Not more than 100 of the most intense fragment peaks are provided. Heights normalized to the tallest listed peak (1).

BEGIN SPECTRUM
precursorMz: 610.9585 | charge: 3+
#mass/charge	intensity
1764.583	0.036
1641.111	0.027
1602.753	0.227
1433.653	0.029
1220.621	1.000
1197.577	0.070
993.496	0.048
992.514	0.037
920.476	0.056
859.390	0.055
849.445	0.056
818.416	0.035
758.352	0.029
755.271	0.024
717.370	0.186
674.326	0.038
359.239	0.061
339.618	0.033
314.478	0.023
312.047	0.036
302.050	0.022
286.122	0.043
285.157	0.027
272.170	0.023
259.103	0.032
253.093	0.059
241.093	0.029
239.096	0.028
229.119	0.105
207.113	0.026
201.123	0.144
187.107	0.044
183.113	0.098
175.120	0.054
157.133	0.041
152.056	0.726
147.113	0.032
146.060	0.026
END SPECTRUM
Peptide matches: {"LDSGNFSW[Trp->Kynurenin]ASEQTTRK": "possible"}
Peak assignments: 147.113 -> y1 | 201.123 -> a2 | 229.119 -> b2 | 241.093 -> internal-SGN-H2O | 259.103 -> internal-SGN | 758.352 -> y13(2+) | 849.445 -> y7 | 859.390 -> y15(2+) | 920.476 -> y8 | 1197.577 -> y10 | 1602.753 -> y14

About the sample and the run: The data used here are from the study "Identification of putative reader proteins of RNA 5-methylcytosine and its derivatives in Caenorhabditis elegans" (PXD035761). The sample was prepared from Caenorhabditis elegans. Recorded for this sample: material: whole worm lysate, RNA bait pulldown; time: gravid adult; medium: NGM plates with E. coli HB101. The proteins had been digested by trypsin. The instrument was Q Exactive. The peak lists were processed by MaxQuant, which moves fragments of known charge to their 1+ m/z.